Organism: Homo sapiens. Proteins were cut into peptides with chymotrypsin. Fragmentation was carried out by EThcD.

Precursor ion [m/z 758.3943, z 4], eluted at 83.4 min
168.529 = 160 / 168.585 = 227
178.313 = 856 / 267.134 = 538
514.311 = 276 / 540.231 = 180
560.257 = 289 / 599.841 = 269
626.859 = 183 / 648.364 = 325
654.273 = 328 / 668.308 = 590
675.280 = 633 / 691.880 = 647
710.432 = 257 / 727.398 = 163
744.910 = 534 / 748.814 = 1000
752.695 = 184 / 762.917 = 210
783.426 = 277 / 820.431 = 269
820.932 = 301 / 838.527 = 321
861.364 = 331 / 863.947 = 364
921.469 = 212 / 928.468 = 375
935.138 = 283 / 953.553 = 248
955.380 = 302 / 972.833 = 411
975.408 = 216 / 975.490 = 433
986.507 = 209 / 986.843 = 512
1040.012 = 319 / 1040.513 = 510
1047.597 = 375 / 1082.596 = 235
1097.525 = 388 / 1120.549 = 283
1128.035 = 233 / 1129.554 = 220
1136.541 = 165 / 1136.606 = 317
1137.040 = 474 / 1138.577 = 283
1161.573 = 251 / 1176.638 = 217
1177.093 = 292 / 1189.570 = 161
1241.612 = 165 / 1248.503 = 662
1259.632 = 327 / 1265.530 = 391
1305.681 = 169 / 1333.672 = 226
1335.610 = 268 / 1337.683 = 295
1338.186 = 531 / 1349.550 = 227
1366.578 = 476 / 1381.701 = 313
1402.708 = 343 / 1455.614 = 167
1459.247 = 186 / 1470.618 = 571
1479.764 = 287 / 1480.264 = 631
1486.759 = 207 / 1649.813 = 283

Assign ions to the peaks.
[(514.311, "c5"), (648.364, "c12++"), (691.880, "c13++"), (710.432, "c7"), (727.398, "c14++"), (762.917, "c15++"), (820.431, "c16++"), (820.932, "c16++ 13C"), (838.527, "c8"), (863.947, "c17++"), (928.468, "c18++"), (935.138, "c27+++"), (953.553, "c9"), (972.833, "c28+++"), (975.490, "z19++"), (986.507, "z28+++"), (986.843, "z28+++ 13C"), (1040.012, "z20++"), (1040.513, "z20++ 13C"), (1047.597, "z10"), (1082.596, "c10"), (1097.525, "z21++"), (1120.549, "c22++"), (1161.573, "z22++"), (1176.638, "z11"), (1177.093, "c23++"), (1241.612, "c24++"), (1259.632, "z24++"), (1305.681, "z12"), (1333.672, "c26++"), (1337.683, "z25++"), (1338.186, "z25++ 13C"), (1649.813, "z16")]

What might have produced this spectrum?
GVPSRVPKDERGSAADSEESPAIEAIHLL
Confidence: high

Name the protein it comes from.
Delta-aminolevulinic acid dehydratase (ALAD, P13716), residues 80 to 108.

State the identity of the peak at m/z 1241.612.
m/z 1241.612 is assigned as c24++, that is, the first 24 residues (GVPSRVPKDERGSAADSEESPAIE), charge 2+.